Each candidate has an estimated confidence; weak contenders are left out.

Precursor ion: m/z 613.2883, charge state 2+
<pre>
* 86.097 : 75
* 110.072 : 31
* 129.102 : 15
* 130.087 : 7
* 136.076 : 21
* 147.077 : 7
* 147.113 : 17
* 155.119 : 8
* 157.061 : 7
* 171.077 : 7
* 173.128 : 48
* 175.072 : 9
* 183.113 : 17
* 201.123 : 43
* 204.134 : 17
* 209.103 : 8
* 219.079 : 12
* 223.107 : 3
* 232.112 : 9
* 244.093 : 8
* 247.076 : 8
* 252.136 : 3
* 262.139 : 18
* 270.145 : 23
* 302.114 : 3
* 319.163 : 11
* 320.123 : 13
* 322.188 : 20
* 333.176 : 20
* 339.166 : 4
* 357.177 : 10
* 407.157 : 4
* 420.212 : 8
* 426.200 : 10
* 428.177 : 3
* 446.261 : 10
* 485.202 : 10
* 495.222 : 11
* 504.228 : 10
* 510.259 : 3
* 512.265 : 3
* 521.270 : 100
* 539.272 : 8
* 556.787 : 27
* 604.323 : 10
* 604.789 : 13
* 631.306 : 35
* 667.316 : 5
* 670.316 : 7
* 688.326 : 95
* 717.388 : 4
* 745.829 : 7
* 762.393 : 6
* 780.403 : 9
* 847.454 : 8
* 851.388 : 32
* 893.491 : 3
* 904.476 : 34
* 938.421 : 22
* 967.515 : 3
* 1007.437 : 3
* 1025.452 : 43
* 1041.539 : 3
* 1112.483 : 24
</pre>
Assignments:
m/z 147.113: y1 +K
m/z 204.134: y2 +G
m/z 319.163: y3 +D
m/z 420.212: y4 +T
m/z 631.306: y6 +PN
m/z 688.326: y7 +G
m/z 851.388: y8 +Y
m/z 426.200: y8 2+
m/z 938.421: y9 +S
m/z 1025.452: y10 +S
m/z 1112.483: y11 +S
m/z 201.123: b2 +LS
m/z 129.102: y1-H2O
m/z 130.087: y1-NH3
m/z 670.316: y7-H2O
m/z 1007.437: y10-H2O
m/z 504.228: y10-H2O 2+
m/z 183.113: b2-H2O
m/z 270.145: b3-H2O
m/z 357.177: b4-H2O
m/z 173.128: a2
m/z 147.077: internal SS-CO
m/z 157.061: internal SS-H2O
m/z 175.072: internal SS
m/z 428.177: internal PNTD
m/z 485.202: internal PNTDG
m/z 86.097: imm(L/I)
m/z 136.076: imm(Y)
Sequences that fit:
- LSSSYGPNTDGK (prob. 0.99)
Monoisotopic mass: 1224.5622 Da | Precursor error: -0.2 ppm | Matched intensity: 59% | From protein: Apolipophorin (PSYICH_LOCUS3168, A0A9P0CET2) | Species: Psylliodes chrysocephalus | Neutral mass: 1224.562 Da | Order not fixed by the main ion series: P7-N8

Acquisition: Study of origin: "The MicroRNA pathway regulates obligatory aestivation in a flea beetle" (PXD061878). Source organism: Psylliodes chrysocephalus. Protease: trypsin. Fragmentation was carried out by HCD, with Q Exactive as the instrument.